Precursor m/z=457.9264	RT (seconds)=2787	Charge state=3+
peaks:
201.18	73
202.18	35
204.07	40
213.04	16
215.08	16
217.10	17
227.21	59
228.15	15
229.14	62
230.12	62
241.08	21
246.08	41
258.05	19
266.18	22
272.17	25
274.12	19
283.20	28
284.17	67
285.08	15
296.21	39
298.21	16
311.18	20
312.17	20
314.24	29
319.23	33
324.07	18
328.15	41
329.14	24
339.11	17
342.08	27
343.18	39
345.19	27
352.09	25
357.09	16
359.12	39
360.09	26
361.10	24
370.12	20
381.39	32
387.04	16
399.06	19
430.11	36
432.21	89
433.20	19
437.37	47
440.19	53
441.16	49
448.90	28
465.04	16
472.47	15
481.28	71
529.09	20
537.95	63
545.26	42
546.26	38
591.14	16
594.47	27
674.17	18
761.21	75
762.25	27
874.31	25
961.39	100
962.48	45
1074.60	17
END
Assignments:
284.17 y2 +HK
399.06 y3 +D
674.17 y5 +QF
761.21 y6 +S
381.39 y6 2+
874.31 y7 +L
961.39 y8 +S
481.28 y8 2+
1074.60 y9 +L
537.95 y9 2+
359.12 y9 3+
594.47 y10 2+ +I
298.21 b3 +ALI
545.26 b10 2+
266.18 y2-H2O
762.25 y6 isotope
962.48 y8 isotope
Putative IDs: {"ALILSLSQFDHK": "secure, 99%"}
Modifications: none
Monoisotopic mass: 1370.7558 Da
Bond coverage: 8 of 11
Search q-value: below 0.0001

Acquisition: Taxon: Bacillus subtilis subsp. subtilis NCIB 3610 = ATCC 6051 = DSM 10. Experimental condition: strain: NCIB 3610; material: pellicle biofilm cells; time: 28 h. Proteins were cut into peptides with trypsin. Fragmentation mode: HCD. MS2 resolution: low (0.5 m/z tolerance).